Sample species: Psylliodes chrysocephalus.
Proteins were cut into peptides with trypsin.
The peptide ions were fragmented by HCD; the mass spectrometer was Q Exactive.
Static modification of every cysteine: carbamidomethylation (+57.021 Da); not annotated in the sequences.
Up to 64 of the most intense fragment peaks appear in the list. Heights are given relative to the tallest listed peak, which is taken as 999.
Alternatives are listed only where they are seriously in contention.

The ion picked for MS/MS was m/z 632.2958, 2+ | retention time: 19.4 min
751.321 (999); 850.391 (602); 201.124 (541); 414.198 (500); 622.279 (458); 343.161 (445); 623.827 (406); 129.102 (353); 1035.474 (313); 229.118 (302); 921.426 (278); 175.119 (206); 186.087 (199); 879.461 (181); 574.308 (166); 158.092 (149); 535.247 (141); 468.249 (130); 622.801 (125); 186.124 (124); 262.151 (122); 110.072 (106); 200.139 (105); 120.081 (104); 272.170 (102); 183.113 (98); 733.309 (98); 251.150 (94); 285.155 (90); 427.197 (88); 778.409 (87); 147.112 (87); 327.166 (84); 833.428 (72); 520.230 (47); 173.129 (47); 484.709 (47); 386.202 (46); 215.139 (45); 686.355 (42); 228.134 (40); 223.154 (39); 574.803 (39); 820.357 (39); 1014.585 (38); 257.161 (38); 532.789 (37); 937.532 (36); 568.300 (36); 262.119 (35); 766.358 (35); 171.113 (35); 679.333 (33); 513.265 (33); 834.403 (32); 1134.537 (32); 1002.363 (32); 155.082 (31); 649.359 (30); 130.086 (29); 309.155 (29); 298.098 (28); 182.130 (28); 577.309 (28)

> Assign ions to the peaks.
175.12  y1 +R
262.15  y2 +S
535.25  y5 +GSE
622.28  y6 +S
751.32  y7 +E
850.39  y8 +V
921.43  y9 +A
1035.47  y10 +N
229.12  b2 +DL
343.16  b3 +N
414.20  b4 +A
513.27  b5 +V
158.09  y1-NH3
733.31  y7-H2O
201.12  a2
386.20  a4
171.11  int. AV
186.09  int. NA
200.14  int. LN-CO
228.13  int. LN
285.16  int. NAV

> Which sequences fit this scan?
{"DLNAVESGSESR": "99%"}

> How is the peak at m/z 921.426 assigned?
The ion observed at m/z 921.426 is y9. It represents the last 9 residues (AVESGSESR), charge 1+.

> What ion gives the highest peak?
What appears at m/z 751.321 is y7, namely the last 7 residues (ESGSESR), charge 1+.

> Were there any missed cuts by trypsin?
Missed cleavages: none.

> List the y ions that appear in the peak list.
y1, y2, y5, y6, y7, y8, y9 and y10.